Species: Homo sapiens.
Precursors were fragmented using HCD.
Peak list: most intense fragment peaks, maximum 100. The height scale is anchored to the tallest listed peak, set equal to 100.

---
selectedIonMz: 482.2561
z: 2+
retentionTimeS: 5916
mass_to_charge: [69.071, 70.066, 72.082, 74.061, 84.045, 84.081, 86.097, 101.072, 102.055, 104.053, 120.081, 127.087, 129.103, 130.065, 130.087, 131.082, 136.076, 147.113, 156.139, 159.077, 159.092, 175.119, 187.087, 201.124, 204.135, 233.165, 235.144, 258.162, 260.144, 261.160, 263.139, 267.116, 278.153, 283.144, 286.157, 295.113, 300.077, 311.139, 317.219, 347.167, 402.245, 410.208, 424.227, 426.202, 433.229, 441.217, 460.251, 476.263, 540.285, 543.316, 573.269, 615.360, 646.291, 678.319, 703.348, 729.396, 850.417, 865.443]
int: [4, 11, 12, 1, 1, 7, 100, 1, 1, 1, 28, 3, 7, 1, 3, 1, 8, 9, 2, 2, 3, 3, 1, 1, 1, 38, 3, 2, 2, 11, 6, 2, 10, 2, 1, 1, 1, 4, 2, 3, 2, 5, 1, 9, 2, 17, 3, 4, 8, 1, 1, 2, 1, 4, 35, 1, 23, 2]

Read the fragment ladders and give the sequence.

A neutral mass of 962.498 Da follows from the precursor at m/z 482.2561 with charge 2+.

y fragments, read from the C-terminus, starting with one water and one proton (19.018):
y1 147.113: +128.095 = K
y2 278.153: +131.040 = M
y3 441.217: +163.064 = Y
y4 540.285: +99.068 = V
y5 703.348: +163.063 = Y
y6 850.417: +147.069 = F
Step from the final y ion to the whole peptide (MH+): 113.09 = L/I

b ladder, starting at 1.007 for a proton, read from the N-terminus:
b2 261.160: +260.153 = tentatively F + L/I, order unknown
b3 424.227: +163.067 = Y

The peptide that matches is IFYVYMK, with a calculated mass of 962.494 Da. Telling L from I takes more than these masses.

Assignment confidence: 99%
Identified fragments:
86.10	immonium L/I
233.17	a2
703.35	y5
120.08	immonium F
850.42	y6
441.22	y3
72.08	immonium V
261.16	b2
278.15	y2
426.20	int(YVY)
147.11	y1
136.08	immonium Y
540.29	y4
84.08	immonium K-NH3
129.10	y1-H2O
263.14	int(YV)
410.21	int(FYV)
311.14	int(FY)
235.14	int(YV-CO)
130.09	y1-NH3
283.14	int(FY-CO)
267.12	int(YM-CO)
260.14	y2-H2O
424.23	b3
104.05	immonium M
573.27	int(FYVY)
295.11	int(YM)